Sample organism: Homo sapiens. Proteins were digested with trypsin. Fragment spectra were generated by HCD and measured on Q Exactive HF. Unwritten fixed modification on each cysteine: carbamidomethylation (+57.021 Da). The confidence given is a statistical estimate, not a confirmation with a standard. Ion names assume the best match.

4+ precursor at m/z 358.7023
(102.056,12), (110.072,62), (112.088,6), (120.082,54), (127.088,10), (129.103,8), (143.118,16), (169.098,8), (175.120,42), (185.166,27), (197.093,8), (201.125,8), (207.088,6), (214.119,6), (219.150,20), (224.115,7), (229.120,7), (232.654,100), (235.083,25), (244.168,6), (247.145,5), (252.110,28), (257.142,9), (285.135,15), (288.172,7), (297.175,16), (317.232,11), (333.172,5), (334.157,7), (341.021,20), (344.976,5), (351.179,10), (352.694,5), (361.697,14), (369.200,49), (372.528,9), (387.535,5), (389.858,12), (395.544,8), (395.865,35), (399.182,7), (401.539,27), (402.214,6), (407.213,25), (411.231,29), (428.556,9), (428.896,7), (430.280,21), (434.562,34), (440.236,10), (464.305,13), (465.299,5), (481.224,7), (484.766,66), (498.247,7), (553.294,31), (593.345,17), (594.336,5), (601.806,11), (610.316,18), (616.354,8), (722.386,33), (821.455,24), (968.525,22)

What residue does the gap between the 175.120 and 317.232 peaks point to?
The gap comes to 142.112. The residue that fits is lysine (K) with methylation, residue mass 142.111.

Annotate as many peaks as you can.
175.120,y1 +R
317.232,y2 +K[Methyl]
464.305,y3 +F
232.654,y3^2
593.345,y4 +E
297.175,y4^2
722.386,y5 +E
361.697,y5^2
821.455,y6 +V
411.231,y6^2
968.525,y7 +F
484.766,y7^2
553.294,y8^2 +H
369.200,y8^3
610.316,y9^2 +N
407.213,y9^3
440.236,y10^3 +V
288.172,y4-18^2
352.694,y5-18^2
601.806,y9-17^2
185.166,a2
201.125,internal VE-28
214.119,internal VN
219.150,internal FV-28
224.115,internal NH-28
229.120,internal VE
247.145,internal FV
252.110,internal NH
257.142,internal HF-28
285.135,internal HF
351.179,internal VNH
399.182,internal NHF
498.247,internal VNHF
102.056,imm. E
110.072,imm. H
112.088,imm. R-17
120.082,imm. F

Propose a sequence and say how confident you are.
LVNHFVEEFK[Methyl]R (0.90)

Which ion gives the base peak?
The ion y3^2 accounts for m/z 232.654: the last 3 residues (FKR), charge 2+.